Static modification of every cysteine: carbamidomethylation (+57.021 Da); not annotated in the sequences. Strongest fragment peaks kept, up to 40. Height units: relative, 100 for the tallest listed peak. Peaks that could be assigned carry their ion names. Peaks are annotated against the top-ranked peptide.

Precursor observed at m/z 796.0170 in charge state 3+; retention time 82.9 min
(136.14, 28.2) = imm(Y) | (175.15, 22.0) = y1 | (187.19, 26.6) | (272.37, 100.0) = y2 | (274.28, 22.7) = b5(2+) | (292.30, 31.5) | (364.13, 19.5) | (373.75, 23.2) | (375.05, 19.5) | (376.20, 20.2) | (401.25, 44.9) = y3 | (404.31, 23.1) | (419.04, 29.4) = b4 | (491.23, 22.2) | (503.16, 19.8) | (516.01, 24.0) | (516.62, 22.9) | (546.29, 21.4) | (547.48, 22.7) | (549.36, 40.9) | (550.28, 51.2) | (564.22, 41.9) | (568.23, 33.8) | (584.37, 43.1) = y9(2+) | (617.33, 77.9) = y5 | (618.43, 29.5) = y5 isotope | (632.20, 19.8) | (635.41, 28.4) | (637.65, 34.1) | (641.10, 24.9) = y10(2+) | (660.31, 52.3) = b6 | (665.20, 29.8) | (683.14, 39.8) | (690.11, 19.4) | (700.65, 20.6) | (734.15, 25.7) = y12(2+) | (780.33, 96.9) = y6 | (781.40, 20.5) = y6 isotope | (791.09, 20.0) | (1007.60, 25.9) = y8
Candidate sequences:
  GDMDQIMESVLCVQYTDEPR (prob. 99%)
PTMs: only the fixed ones
Matched intensity: 49%
Cleavages seen: 12 of 19
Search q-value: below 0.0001
Taxon: Mus musculus
Stretches of unproven order: G1-D4, M7-E8, S9-V10, V13-Q14, T16-D17

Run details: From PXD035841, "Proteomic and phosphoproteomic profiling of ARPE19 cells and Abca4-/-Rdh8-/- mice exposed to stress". Species in the dataset: Homo sapiens and Mus musculus. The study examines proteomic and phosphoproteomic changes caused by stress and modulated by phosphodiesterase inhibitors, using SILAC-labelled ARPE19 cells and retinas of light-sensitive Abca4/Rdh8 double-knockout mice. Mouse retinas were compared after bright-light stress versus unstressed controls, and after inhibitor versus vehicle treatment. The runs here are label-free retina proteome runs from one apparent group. Sample conditions: genotype: Abca4-/-Rdh8-/- double knockout; material: retina. Protease: trypsin. Setup: Orbitrap Fusion Lumos, HCD. The fragment scans are low resolution (about ±0.5 m/z).